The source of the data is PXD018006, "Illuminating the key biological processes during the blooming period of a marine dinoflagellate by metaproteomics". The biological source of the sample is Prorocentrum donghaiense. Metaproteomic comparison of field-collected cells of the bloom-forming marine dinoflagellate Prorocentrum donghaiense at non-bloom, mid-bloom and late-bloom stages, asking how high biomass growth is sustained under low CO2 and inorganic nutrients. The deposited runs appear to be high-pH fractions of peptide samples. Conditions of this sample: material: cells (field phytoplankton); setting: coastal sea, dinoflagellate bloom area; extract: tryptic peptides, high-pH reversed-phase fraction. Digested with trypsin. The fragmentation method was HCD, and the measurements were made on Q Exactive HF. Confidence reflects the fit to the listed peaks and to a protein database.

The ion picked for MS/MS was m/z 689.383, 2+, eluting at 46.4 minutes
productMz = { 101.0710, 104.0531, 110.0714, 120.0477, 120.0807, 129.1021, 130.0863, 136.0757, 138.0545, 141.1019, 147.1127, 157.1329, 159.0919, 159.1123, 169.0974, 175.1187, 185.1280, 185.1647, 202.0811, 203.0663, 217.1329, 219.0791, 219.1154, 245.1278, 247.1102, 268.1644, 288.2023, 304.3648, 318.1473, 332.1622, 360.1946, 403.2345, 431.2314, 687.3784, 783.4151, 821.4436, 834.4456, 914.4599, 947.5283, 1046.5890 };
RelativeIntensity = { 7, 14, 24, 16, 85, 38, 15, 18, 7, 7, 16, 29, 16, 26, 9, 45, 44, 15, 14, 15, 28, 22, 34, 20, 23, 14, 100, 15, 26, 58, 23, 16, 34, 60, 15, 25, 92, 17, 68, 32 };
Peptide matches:
1. IAM(+15.99)VLFGINDIR - 0.99
Modified residues: oxidation on M3 | Molecular formula: C62H104N16O17S | Calculated monoisotopic mass: 1376.7486 Da | Share of listed intensity explained: 69% | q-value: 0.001 | Source protein: FDX-ACB domain-containing protein (PCOR1329_LOCUS48550, A0ABN9ULJ9) | Residues: 59-70 | Order taken from the database: I1-A2, G7-D10
Explained peaks: 175.1187 y1; 288.2023 y2; 687.3784 y6; 834.4456 y7; 947.5283 y8; 1046.5890 y9; 185.1280 b2; 332.1622 b3; 431.2314 b4; 268.1644 b3-CH4SO; 157.1329 a2; 403.2345 a4; 219.0791 int(AM(+15.99)); 219.1154 int(M(+15.99)V-CO); 247.1102 int(M(+15.99)V); 318.1473 int(AM(+15.99)V); 360.1946 int(M(+15.99)VL); 104.0531 M immonium; 120.0807 F immonium